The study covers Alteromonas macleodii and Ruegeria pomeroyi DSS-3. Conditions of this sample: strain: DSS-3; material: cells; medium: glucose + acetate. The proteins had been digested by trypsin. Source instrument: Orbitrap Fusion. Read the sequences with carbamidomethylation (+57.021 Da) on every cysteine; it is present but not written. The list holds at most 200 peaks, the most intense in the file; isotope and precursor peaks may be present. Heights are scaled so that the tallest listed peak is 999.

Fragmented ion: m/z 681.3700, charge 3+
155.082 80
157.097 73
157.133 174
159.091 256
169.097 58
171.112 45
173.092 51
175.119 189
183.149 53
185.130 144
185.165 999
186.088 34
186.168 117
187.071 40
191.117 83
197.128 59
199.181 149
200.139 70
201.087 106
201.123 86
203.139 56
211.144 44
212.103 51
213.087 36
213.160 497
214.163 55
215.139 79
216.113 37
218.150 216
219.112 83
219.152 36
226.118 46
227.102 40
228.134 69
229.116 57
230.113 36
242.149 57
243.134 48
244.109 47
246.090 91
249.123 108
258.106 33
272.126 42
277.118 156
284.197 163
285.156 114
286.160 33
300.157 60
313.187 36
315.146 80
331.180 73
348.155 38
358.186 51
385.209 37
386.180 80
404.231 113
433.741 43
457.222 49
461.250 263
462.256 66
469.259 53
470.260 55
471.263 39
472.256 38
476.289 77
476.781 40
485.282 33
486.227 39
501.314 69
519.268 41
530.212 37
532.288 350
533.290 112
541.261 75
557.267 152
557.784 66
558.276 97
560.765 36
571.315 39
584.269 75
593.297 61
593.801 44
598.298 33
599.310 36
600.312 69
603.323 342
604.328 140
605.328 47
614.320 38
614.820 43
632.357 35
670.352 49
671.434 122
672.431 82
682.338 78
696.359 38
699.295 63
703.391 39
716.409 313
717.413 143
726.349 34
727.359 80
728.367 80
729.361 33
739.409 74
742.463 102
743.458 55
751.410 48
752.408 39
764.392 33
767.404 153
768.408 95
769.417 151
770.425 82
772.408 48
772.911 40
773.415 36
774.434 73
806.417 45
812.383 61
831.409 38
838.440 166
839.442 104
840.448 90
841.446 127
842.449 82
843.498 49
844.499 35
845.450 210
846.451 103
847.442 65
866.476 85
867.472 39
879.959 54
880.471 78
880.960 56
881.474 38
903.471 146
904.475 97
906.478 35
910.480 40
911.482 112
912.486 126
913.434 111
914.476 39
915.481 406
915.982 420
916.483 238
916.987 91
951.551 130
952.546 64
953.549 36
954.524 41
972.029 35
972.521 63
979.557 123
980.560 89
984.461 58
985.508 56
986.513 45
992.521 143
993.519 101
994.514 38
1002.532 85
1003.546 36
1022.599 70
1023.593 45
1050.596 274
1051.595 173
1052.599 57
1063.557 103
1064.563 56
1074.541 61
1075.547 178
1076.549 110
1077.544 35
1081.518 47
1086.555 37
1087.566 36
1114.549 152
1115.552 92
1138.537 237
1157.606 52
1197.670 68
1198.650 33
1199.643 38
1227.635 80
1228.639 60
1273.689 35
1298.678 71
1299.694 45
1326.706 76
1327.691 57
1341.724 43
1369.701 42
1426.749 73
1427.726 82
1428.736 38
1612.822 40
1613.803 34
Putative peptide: VIAVDRDPLAFELAAGWAK 90%
Modifications: none; Calculated mass: 2041.0997 Da; Error: -5.6 ppm; From protein: Ribosomal RNA small subunit methyltransferase H (rsmH, Q5LU79); Location: 54-72; Taxon: Ruegeria pomeroyi; Order not fixed by the main ion series: V4-D7, A18-K19
Fragment annotation: int. IA-CO at 157.133, W immonium at 159.091, int. AV at 171.112, int. PL-CO at 183.149, int. IA at 185.130, a(2) at 185.165, a(2) 13C at 186.168, int. AF-CO at 191.117, y(2)-H2O at 200.139, y(2)-NH3 at 201.123, int. PL at 211.144, int. DP at 213.087, b(2) at 213.160, b(2) 13C at 214.163, int. EL-CO at 215.139, int. GW-CO at 216.113, y(2) at 218.150, int. AF at 219.112, y(2) 13C at 219.152, int. EL at 243.134, int. GW at 244.109, int. FE-CO at 249.123, int. FE at 277.118, b(3) at 284.197, int. LAAG at 313.187, int. AGW at 315.146, int. AFE at 348.155, int. ELAA at 385.209, int. AAGW at 386.180, y(3) at 404.231, b(8)²⁺ at 433.741, y(4) at 461.250, y(4) 13C at 462.256, int. VDRD at 486.227, y(5) at 532.288, y(5) 13C at 533.290, y(6) at 603.323, y(6) 13C at 604.328, y(6) 13C2 at 605.328, y(7) at 716.409, y(7) 13C at 717.413, b(7)-H2O at 751.410, b(7)-H2O 13C at 752.408, b(7) at 769.417, b(7) 13C at 770.425, y(8) at 845.450, y(8) 13C at 846.451, b(8) at 866.476, b(8) 13C at 867.472, y(16)²⁺ at 879.959, y(17)-H2O²⁺ at 906.478, y(17)²⁺ at 915.481, y(17)²⁺ 13C at 915.982, y(17)²⁺ 13C2 at 916.483, y(17)²⁺ 13C3 at 916.987, y(18)²⁺ at 972.029, b(9) at 979.557, b(9) 13C at 980.560, y(9) at 992.521, y(9) 13C at 993.519, y(9) 13C2 at 994.514, a(10) at 1022.599, a(10) 13C at 1023.593, b(10) at 1050.596, b(10) 13C at 1051.595, b(10) 13C2 at 1052.599, y(10) at 1063.557, y(10) 13C at 1064.563, b(11) at 1197.670, y(12) at 1273.689, b(12) at 1326.706